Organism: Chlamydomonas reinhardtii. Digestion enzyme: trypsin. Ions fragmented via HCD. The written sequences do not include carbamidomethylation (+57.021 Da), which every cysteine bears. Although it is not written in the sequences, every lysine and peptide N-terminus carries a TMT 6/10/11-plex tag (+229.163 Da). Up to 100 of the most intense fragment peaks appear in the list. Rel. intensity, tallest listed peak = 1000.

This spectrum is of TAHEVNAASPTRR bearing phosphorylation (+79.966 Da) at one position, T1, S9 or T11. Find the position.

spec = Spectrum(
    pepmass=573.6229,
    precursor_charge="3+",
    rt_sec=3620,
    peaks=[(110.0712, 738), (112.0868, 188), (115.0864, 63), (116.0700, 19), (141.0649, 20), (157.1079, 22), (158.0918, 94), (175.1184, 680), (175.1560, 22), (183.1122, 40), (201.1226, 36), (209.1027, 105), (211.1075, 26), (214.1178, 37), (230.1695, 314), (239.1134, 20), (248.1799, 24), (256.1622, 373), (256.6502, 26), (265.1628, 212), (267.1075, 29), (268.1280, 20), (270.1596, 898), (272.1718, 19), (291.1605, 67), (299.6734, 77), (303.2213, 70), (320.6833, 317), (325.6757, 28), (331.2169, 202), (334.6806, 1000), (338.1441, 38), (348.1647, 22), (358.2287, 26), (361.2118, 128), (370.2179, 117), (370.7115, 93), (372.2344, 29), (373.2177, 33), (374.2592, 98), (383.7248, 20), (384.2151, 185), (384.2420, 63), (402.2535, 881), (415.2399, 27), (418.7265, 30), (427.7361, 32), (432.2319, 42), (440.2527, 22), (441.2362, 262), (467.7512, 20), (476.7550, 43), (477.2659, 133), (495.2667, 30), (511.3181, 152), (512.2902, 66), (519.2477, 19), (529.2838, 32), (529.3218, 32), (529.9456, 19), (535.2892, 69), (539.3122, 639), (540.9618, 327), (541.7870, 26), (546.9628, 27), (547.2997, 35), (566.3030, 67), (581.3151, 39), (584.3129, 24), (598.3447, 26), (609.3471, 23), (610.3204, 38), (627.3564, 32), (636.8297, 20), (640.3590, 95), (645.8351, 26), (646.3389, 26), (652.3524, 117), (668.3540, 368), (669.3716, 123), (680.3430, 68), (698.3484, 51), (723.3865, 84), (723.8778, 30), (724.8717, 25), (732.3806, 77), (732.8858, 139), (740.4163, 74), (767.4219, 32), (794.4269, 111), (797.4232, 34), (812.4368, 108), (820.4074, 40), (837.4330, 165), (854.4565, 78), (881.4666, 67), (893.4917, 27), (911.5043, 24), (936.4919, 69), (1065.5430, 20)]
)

y4++ at 265.1628 and y4 at 529.3218 can be explained by S9 but not by T11. S9, not T1, is consistent with b3++ at 270.1596, b4++ at 334.6806 and b2 at 402.2535. S9 bears the modification, and the peptide is TAHEVNAAS[Phospho]PTRR.

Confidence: 0.99
Peak annotations: 334.68 [b4++], 270.16 [b3++], 402.25 [b2], 110.07 [immonium H], 175.12 [y1], 539.31 [b3], 668.35 [b4], 540.96 [precursor-H3PO4+++], 230.17 [tag ion], 441.24 [b6++], 265.16 [y4++], 331.22 [b1], 112.09 [immonium R-NH3], 384.22 [b5++], 511.32 [a3], 477.27 [y9-H3PO4++], 669.37 [y6-H3PO4], 209.10 [int. AH], 374.26 [a2], 640.36 [a4], 158.09 [y1-NH3], 370.71 [y7-H3PO4++], 854.46 [y8-H3PO4], 299.67 [y5-H3PO4++], 740.42 [y7-H3PO4], 303.22 [a1], 881.47 [b6], 512.29 [y4-NH3], 384.24 [b2-H2O], 476.76 [b7++], 432.23 [b6-H2O++], 338.14 [int. AHE], 610.32 [y11-H3PO4++], 214.12 [int. VN], 427.74 [y8-H3PO4++], 529.32 [y4], 767.42 [b5], 723.88 [b12-H3PO4++], 267.11 [int. HE], 325.68 [b4-H2O++], 415.24 [y3-NH3], 256.65 [y4-NH3++], 598.34 [y5-H3PO4], 541.79 [y10-H3PO4++], 646.34 [b11-H3PO4++ 13C], 645.84 [b11-H3PO4++], 157.11 [y1-H2O], 239.11 [int. HE-CO], 467.75 [b7-H2O++]